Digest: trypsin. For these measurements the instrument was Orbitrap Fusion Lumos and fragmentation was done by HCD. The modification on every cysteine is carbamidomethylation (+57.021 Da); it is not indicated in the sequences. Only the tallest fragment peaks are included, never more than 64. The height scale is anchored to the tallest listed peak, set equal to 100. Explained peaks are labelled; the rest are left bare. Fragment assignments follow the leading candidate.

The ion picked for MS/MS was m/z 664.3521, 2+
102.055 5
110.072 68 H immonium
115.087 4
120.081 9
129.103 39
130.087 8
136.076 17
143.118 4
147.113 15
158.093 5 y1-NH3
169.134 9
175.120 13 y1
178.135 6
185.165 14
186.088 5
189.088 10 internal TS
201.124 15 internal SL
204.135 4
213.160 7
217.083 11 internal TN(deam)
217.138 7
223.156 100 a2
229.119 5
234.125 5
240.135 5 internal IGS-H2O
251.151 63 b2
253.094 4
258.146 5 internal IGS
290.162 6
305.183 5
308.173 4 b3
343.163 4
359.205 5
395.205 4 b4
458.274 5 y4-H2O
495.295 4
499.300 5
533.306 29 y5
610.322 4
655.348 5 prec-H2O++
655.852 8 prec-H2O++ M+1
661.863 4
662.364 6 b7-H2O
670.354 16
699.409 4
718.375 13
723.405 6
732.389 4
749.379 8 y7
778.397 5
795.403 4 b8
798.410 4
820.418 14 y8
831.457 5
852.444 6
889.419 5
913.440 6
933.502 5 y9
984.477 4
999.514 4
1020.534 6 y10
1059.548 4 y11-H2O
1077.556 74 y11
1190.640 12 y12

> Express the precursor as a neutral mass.
1326.690 Da, the result of (m/z minus 1.00728) times 2.

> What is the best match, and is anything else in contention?
HIGSLATN(deam)GITSR, firm

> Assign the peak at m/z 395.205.
The identity of the m/z 395.205 peak is b4: the first 4 residues (HIGS), charge 1+.

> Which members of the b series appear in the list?
b2, b3, b4 and b8.

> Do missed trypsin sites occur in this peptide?
Missed cleavages: none.

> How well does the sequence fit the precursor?
The calculated m/z is 664.3519, so the error is +0.4 ppm.